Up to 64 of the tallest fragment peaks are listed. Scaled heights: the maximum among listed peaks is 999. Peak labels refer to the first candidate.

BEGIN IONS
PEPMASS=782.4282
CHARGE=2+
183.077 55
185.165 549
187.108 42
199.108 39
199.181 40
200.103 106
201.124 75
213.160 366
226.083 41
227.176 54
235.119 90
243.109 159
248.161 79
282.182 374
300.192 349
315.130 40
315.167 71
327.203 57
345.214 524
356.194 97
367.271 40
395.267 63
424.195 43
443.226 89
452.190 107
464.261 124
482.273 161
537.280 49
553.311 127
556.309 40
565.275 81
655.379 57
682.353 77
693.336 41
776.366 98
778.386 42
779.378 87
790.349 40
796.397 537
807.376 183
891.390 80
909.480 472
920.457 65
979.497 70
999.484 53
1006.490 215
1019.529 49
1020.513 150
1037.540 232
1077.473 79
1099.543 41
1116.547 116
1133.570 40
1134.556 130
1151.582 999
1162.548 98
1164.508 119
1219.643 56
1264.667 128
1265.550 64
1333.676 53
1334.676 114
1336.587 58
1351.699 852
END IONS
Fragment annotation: a2 at 185.165; internal-VS at 187.108; internal-PT at 199.108; internal-SI at 201.124; b2 at 213.160; internal-HP at 235.119; internal-NQ at 243.109; y2 at 248.161; b3-H2O at 282.182; b3 at 300.192; internal-NEA at 315.130; internal-SIN at 315.167; y3-H2O at 327.203; y3 at 345.214; internal-INQ at 356.194; b4-H2O at 395.267; internal-SINQ at 443.226; internal-NEAH at 452.190; y4-H2O at 464.261; y4 at 482.273; y5 at 553.311; b6 at 655.379; y6 at 682.353; y7-H2O at 778.386; y7 at 796.397; y8 at 909.480; y9-H2O at 1019.529; y9-NH3 at 1020.513; y9 at 1037.540; y10-H2O at 1133.570; y10-NH3 at 1134.556; y10 at 1151.582; b11 at 1219.643; y11 at 1264.667; y12-H2O at 1333.676; y12-NH3 at 1334.676; y12 at 1351.699
Candidate: IVSINQINEAHPTK
P(correct): 0.99
Modified residues: none
Calculated monoisotopic mass: 1562.8417 Da
Mass error: +0.1 ppm
Intensity explained: 79%
Source protein: Large ribosomal subunit protein eL20A (RPL20A, P0CX23)
Measured neutral mass: 1562.842 Da
Cleavage: one end was not made by the enzyme

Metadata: Sample origin: Saccharomyces cerevisiae. Sample details: material: affinity pull-down eluate. Digestion of the proteins employed trypsin. Note that the instrument was Orbitrap Fusion Lumos. The peak lists were processed by MaxQuant, which moves fragments of known charge to their 1+ m/z.